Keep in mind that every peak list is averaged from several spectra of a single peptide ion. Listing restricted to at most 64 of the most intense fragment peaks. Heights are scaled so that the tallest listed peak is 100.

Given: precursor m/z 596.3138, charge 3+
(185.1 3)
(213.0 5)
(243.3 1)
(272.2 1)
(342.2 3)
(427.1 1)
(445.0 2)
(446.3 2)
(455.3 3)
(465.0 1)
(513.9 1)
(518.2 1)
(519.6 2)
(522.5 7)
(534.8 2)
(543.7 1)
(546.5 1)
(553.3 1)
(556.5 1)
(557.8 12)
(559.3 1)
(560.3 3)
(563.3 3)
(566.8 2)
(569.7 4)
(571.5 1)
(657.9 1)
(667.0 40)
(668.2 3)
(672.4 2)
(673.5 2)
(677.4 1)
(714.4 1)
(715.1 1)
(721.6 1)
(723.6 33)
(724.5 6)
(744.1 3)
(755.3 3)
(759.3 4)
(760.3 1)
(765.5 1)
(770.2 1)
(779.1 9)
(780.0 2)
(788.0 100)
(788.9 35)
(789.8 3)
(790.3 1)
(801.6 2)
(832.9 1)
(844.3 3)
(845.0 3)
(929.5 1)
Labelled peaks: 185.1 = a2, 213.0 = b2, 342.2 = b3, 455.3 = b4, 522.5 = y9^2, 557.8 = y10^2, 667.0 = y12^2, 673.5 = b6, 723.6 = y13^2, 759.3 = y6, 760.3 = y6+i, 779.1 = y14-H2O^2, 788.0 = y14^2, 844.3 = y15^2
Proposed peptides:
1. VLELFAANGLSTC(cam)VHR	0.99
Mods: carbamidomethylation on C13; Molecular formula: C78H127N23O23S; Share of listed intensity explained: 68%; Protein: Phosphoribosylformylglycinamidine synthase (ade3, O14228); Location: 958-973; Protein's organism: Schizosaccharomyces pombe; Residues whose order the peaks leave open: F5-A6, N8-L10, S11-R16

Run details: Sample: Schizosaccharomyces pombe. The spectra were recorded with CID fragmentation. MS2 resolution: low (0.5 m/z tolerance).